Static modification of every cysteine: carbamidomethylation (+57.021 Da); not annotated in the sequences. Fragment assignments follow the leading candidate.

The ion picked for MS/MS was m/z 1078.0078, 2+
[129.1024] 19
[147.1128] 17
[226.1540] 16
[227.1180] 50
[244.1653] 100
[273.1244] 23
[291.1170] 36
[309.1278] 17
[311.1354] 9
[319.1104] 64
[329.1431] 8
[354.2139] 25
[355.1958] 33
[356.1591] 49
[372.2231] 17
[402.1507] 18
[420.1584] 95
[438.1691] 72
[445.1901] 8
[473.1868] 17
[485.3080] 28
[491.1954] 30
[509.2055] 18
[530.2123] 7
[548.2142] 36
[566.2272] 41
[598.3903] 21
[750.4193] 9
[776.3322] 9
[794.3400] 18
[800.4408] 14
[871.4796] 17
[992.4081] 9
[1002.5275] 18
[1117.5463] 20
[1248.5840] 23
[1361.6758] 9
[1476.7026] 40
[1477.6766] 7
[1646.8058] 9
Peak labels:
  129.10 y1-H2O
  147.11 y1
  226.15 y2-H2O
  244.17 y2
  273.12 b2-CH4SO
  309.13 a2
  319.11 b2-H2O
  354.21 y3-H2O
  355.20 y3-NH3
  372.22 y3
  420.16 b3-H2O
  438.17 b3
  485.31 y4
  491.20 b4-H2O
  509.21 b4
  548.21 b5-H2O
  566.23 b5
  598.39 y5
  776.33 b7-H2O
  794.34 b7
  800.44 y7
  871.48 y8
  1002.53 y9
  1117.55 y10
  1248.58 y11
  1361.68 y12
  1476.70 y13
  1646.81 y15
Likeliest peptide: (+42.01)-M(+15.99)FTAGIDLMDMASDILQPK [0.85] / none of these [0.15]
Modified residues: acetylation on the N-terminus and oxidation on M1; Molecular formula: C93H151N21O31S3; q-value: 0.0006; Observed mass: 2154.001 Da; Residues whose order the peaks leave open: M1-T3, S13-D14

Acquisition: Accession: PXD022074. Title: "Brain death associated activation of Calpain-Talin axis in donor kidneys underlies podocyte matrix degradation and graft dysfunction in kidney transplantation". The sample was prepared from Homo sapiens. Sample details: run type: fraction series; material: kidney cortex biopsy, pooled; fraction: gel slice 17. Proteins were digested with trypsin. Mass spectrometer: Q Exactive HF.